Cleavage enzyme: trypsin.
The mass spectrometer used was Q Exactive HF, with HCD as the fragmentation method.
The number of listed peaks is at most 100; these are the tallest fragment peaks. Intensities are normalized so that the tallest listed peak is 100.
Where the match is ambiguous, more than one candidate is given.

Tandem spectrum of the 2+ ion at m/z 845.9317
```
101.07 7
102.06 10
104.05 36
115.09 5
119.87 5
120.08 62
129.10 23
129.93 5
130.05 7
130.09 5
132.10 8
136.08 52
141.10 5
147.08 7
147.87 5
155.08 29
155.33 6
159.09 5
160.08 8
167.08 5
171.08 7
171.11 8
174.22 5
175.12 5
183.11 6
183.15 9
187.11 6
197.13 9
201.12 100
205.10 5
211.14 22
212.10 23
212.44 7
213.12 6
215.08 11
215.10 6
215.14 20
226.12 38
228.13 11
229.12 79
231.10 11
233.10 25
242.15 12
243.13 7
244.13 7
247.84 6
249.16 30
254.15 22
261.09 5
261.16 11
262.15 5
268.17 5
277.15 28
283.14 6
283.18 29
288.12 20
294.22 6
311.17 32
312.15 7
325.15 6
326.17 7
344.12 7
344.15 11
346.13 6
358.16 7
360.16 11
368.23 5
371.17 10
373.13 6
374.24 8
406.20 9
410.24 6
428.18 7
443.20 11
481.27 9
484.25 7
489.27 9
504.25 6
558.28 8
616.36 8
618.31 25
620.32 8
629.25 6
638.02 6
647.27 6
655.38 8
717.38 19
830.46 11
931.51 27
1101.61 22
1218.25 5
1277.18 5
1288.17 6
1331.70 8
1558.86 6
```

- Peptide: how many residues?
  15 amino acid residues.

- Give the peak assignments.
  261.16 -> y2 | 374.24 -> y3 | 489.27 -> y4 | 618.31 -> y5 | 717.38 -> y6 | 830.46 -> y7 | 931.51 -> y8 | 1101.61 -> y10 | 1331.70 -> y12 | 229.12 -> b2 | 360.16 -> b3 | 647.27 -> b6 | 129.10 -> y1-H2O | 130.09 -> y1-NH3 | 244.13 -> y2-NH3 | 443.20 -> b4-H2O | 629.25 -> b6-H2O | 201.12 -> a2 | 288.12 -> int. TEG | 344.15 -> int. VED | 358.16 -> int. EDI | 102.06 -> imm E | 104.05 -> imm M

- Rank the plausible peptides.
  DIMTEGITIVEDINK
Certainty: 99%